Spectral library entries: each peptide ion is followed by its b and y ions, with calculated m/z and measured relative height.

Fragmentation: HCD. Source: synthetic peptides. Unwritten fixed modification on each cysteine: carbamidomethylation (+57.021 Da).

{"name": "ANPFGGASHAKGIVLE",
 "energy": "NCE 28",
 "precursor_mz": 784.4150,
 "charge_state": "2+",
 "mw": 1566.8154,
 "peaks": [[691.875,100,"y14++"],[261.145,18,"y2"],[186.087,16,"b2"],[654.346,16,"b14++"],[710.888,16,"b15++"],[1138.621,15,"y12"],[604.812,8,"b13++"],[1208.617,8,"b13"],[283.140,7,"b3"],[360.213,6,"y3"],[953.541,6,"y9"],[1307.686,6,"b14"],[148.060,5,"y1"],[430.208,5,"b4"],[1081.600,5,"y11"],[1382.743,5,"y14"],[569.814,4,"y12++"],[658.413,4,"y6"],[729.451,4,"y7"],[866.509,4,"y8"],[1285.690,4,"y13"],[487.230,3,"b5"],[548.270,3,"b12++"],[615.289,3,"b7"],[748.896,3,"y15++"],[910.417,3,"b10"],[1024.579,3,"y10"],[1038.512,3,"b11"],[544.251,2,"b6"],[643.349,2,"y13++"],[839.379,2,"b9"],[1095.533,1,"b12"]]}

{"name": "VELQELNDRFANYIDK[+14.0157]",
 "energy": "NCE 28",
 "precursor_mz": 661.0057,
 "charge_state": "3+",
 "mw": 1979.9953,
 "peaks": [[876.949,100,"y14++"],[229.118,45,"b2"],[820.407,45,"y13++"],[756.378,39,"y12++"],[941.457,23,"b8"],[691.857,17,"y11++"],[635.315,8,"y10++"],[161.128,6,"y1"],[342.202,5,"b3"],[276.155,2,"y2"],[520.780,2,"y8++"],[578.293,2,"y9++"],[666.346,2,"y5"],[1040.552,2,"y8"],[470.261,1,"b4"],[552.303,1,"y4"],[884.451,1,"y7"],[1592.770,1,"b13"]]}

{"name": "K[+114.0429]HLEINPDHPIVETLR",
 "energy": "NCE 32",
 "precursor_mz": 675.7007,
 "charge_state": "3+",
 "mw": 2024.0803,
 "peaks": [[827.499,100,"y7"],[380.204,30,"b2"],[1061.537,28,"b8"],[849.458,27,"b6"],[617.362,21,"y5"],[735.415,15,"b5"],[823.449,15,"y14++"],[599.802,14,"b9++"],[730.446,14,"y6"],[175.119,13,"y1"],[482.782,13,"y8++"],[964.557,13,"y8"],[414.253,11,"y7++"],[588.822,11,"y10++"],[493.288,9,"b3"],[518.293,8,"y4"],[622.331,8,"b4"],[648.328,8,"b10++"],[766.907,7,"y13++"],[891.979,7,"y15++"],[1176.637,6,"y10"],[645.844,5,"y11++"],[1198.596,5,"b9"],[389.251,4,"y3"],[425.233,3,"b6++"]]}

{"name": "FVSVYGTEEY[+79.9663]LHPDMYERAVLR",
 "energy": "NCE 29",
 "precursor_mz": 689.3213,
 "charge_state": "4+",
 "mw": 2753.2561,
 "peaks": [[774.680,100,"y18+++"],[625.322,81,"y10++"],[720.326,74,"y17+++"],[247.144,56,"b2"],[693.851,42,"y11++"],[1079.985,26,"y17++"],[1161.517,26,"y18++"],[701.319,24,"y16+++"],[334.176,23,"b3"],[936.429,23,"y14++"],[519.282,22,"y8++"],[750.393,21,"y12++"],[871.908,20,"y13++"],[1051.474,13,"y16++"],[175.119,10,"y1"],[576.795,8,"y9++"],[624.622,8,"y14+++"],[807.703,8,"y19+++"],[1000.950,7,"y15++"],[458.309,4,"y4"]]}

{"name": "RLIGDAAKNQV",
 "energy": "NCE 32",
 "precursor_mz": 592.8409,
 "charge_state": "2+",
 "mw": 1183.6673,
 "peaks": [[697.399,100,"b7"],[825.494,99,"b8"],[555.325,54,"b5"],[939.537,35,"b9"],[626.362,31,"b6"],[470.272,29,"b9++"],[534.301,28,"b10++"],[360.188,13,"y3"],[246.145,11,"y2"],[383.277,10,"b3"],[488.283,10,"y4"],[630.357,7,"y6"],[270.192,4,"b2"]]}

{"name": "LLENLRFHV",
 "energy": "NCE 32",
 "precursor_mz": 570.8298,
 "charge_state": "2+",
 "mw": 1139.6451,
 "peaks": [[914.484,100,"y7"],[785.442,32,"y6"],[227.175,27,"b2"],[514.288,27,"y8++"],[1027.568,21,"y8"],[886.515,15,"b7"],[255.145,13,"y2"],[457.746,13,"y7++"],[512.290,11,"b8++"],[558.315,11,"y4"],[739.446,10,"b6"],[671.399,8,"y5"],[402.214,5,"y3"],[356.218,4,"b3"],[118.086,3,"y1"],[393.224,3,"y6++"],[1023.573,3,"b8"]]}

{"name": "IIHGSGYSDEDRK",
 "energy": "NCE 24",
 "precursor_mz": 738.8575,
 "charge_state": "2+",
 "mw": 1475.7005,
 "peaks": [[625.773,100,"y11++"],[1113.481,24,"y10"],[364.234,23,"b3"],[682.315,12,"y12++"],[303.214,9,"y2"],[1056.459,8,"y9"],[1250.540,5,"y11"],[227.175,4,"b2"],[508.288,4,"b5"],[547.283,4,"y4"],[749.342,4,"y6"],[930.432,4,"b9"],[1174.501,4,"b11"],[421.256,3,"b4"],[728.373,3,"b7"],[969.427,3,"y8"]]}

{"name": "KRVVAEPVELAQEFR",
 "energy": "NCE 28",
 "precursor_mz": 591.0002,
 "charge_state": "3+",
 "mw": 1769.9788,
 "peaks": [[390.740,100,"b7++"],[650.326,98,"y5"],[892.452,85,"y7"],[504.795,83,"b9++"],[440.274,71,"b8++"],[683.420,69,"b6"],[763.410,61,"y6"],[579.289,60,"y4"],[561.338,48,"b10++"],[544.790,46,"y9++"],[596.856,22,"b11++"],[451.230,20,"y3"],[879.541,20,"b8"],[1008.584,20,"b9"],[322.187,18,"y2"],[342.214,17,"b6++"],[382.208,12,"y6++"],[991.521,12,"y8"],[554.377,9,"b5"],[175.119,8,"y1"],[325.666,8,"y5++"],[1088.573,7,"y9"],[660.885,6,"b12++"],[725.407,6,"b13++"],[290.148,5,"y4++"],[483.340,5,"b4"],[446.730,4,"y7++"],[1121.668,3,"b10"],[780.473,2,"b7"],[1192.705,2,"b11"],[798.941,1,"b14++"]]}